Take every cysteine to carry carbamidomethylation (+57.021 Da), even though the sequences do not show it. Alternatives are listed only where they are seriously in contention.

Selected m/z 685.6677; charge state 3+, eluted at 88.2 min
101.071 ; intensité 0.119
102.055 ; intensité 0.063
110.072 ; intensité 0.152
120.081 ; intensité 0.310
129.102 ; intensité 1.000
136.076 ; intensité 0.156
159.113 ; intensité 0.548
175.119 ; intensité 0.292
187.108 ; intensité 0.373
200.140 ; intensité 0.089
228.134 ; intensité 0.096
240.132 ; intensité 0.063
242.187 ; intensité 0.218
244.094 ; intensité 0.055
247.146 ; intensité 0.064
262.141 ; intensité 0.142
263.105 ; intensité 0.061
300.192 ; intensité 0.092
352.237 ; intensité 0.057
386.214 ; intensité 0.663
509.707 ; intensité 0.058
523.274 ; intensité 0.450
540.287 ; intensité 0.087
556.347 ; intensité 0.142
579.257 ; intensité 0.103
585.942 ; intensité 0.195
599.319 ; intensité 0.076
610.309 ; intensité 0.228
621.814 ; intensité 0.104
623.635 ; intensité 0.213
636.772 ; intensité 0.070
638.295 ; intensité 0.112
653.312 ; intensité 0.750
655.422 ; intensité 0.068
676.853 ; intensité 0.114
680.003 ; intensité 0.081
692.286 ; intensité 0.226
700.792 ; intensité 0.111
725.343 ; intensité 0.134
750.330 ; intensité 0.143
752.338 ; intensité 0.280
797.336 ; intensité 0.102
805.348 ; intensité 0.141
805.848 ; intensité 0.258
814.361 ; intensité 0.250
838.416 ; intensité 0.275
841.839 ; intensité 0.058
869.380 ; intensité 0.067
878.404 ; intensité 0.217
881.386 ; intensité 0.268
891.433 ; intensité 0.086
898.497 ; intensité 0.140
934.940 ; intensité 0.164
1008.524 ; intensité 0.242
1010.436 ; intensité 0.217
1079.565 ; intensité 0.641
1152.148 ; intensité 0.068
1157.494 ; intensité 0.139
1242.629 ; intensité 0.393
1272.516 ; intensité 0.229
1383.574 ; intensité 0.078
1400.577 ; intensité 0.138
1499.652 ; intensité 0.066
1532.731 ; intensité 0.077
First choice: SVLKQVQDFEENDHPNR 0.99
Mods: none; Error: -0.2 ppm; Share of listed intensity explained: 62%; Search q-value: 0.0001; Protein match: Cytochrome b-c1 complex subunit 1, mitochondrial (COR1, P07256); Taxon: Saccharomyces cerevisiae; Neutral mass: 2053.981 Da
Assignments:
101.071 ; intensité 0.119 <immonium Q>
102.055 ; intensité 0.063 <immonium E>
110.072 ; intensité 0.152 <immonium H>
120.081 ; intensité 0.310 <immonium F>
129.102 ; intensité 1.000 <?>
136.076 ; intensité 0.156 <?>
159.113 ; intensité 0.548 <a2>
175.119 ; intensité 0.292 <y1>
187.108 ; intensité 0.373 <b2>
200.140 ; intensité 0.089 <int. QV-CO>
228.134 ; intensité 0.096 <int. QV>
240.132 ; intensité 0.063 <?>
242.187 ; intensité 0.218 <int. LK>
244.094 ; intensité 0.055 <int. QD>
247.146 ; intensité 0.064 <?>
262.141 ; intensité 0.142 <y4++>
263.105 ; intensité 0.061 <int. DF>
300.192 ; intensité 0.092 <b3>
352.237 ; intensité 0.057 <?>
386.214 ; intensité 0.663 <y3>
509.707 ; intensité 0.058 <?>
523.274 ; intensité 0.450 <y4>
540.287 ; intensité 0.087 <?>
556.347 ; intensité 0.142 <b5>
579.257 ; intensité 0.103 <y9++>
585.942 ; intensité 0.195 <y14+++>
599.319 ; intensité 0.076 <?>
610.309 ; intensité 0.228 <?>
621.814 ; intensité 0.104 <?>
623.635 ; intensité 0.213 <y15+++>
636.772 ; intensité 0.070 <y10++>
638.295 ; intensité 0.112 <y5>
653.312 ; intensité 0.750 <?>
655.422 ; intensité 0.068 <b6>
676.853 ; intensité 0.114 <?>
680.003 ; intensité 0.081 <precursor-NH3+++>
692.286 ; intensité 0.226 <y11-NH3++>
700.792 ; intensité 0.111 <y11++>
725.343 ; intensité 0.134 <?>
750.330 ; intensité 0.143 <y12++>
752.338 ; intensité 0.280 <y6>
797.336 ; intensité 0.102 <?>
805.348 ; intensité 0.141 <y13-H2O++>
805.848 ; intensité 0.258 <y13-NH3++>
814.361 ; intensité 0.250 <y13++>
838.416 ; intensité 0.275 <?>
841.839 ; intensité 0.058 <?>
869.380 ; intensité 0.067 <?>
878.404 ; intensité 0.217 <y14++>
881.386 ; intensité 0.268 <y7>
891.433 ; intensité 0.086 <?>
898.497 ; intensité 0.140 <b8>
934.940 ; intensité 0.164 <y15++>
1008.524 ; intensité 0.242 <?>
1010.436 ; intensité 0.217 <y8>
1079.565 ; intensité 0.641 <?>
1152.148 ; intensité 0.068 <?>
1157.494 ; intensité 0.139 <y9>
1242.629 ; intensité 0.393 <?>
1272.516 ; intensité 0.229 <y10>
1383.574 ; intensité 0.078 <y11-NH3>
1400.577 ; intensité 0.138 <y11>
1499.652 ; intensité 0.066 <y12>
1532.731 ; intensité 0.077 <b13>

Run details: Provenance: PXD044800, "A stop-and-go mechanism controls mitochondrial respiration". Species sampled: Saccharomyces cerevisiae. Sample conditions: material: mitochondria. Digestion was done with trypsin. What were the spectra measured on? Orbitrap Exploris 480.